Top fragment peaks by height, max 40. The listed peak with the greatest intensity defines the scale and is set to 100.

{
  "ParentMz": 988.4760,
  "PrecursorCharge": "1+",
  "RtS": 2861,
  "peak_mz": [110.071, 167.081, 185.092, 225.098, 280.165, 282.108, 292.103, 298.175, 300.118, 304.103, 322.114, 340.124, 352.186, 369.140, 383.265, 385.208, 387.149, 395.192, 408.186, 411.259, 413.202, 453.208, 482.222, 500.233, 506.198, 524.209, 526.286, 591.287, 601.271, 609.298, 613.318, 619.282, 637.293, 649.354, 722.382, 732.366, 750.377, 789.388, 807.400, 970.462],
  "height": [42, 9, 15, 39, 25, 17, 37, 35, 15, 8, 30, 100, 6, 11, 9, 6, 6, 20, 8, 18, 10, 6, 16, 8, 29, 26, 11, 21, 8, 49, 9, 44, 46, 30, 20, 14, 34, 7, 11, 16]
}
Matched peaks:
352.19  y3 +LGY
649.35  y6 +PSI
225.10  b2 +HS
340.12  b3 +D
524.21  b5 +PS
637.29  b6 +I
750.38  b7 +L
807.40  b8 +G
506.20  b5-H2O
619.28  b6-H2O
732.37  b7-H2O
789.39  b8-H2O
609.30  a6
722.38  a7
970.46  parent-H2O
167.08  internal-PS-H2O
185.09  internal-PS
280.17  internal-PSI-H2O
282.11  internal-SDP-H2O
298.18  internal-PSI
300.12  internal-SDP
387.15  internal-SDPS
411.26  internal-PSIL
413.20  internal-DPSI
110.07  Imm-H
Proposed peptides:
1) HSDPSILGY [99%]
PTMs: none | Precursor error: +2.6 ppm | Protein match: GRB10-interacting GYF protein 1 (GIGYF1, O75420) | Position in protein: 1012-1020 | Neutral mass: 987.469 Da | Order taken from the database: H1-S2, P4-S5

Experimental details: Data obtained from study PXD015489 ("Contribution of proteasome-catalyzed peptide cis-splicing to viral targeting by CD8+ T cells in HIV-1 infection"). Species: Homo sapiens. The peptides were measured without protease digestion. The mass spectrometer used for acquisition was Orbitrap Fusion Lumos.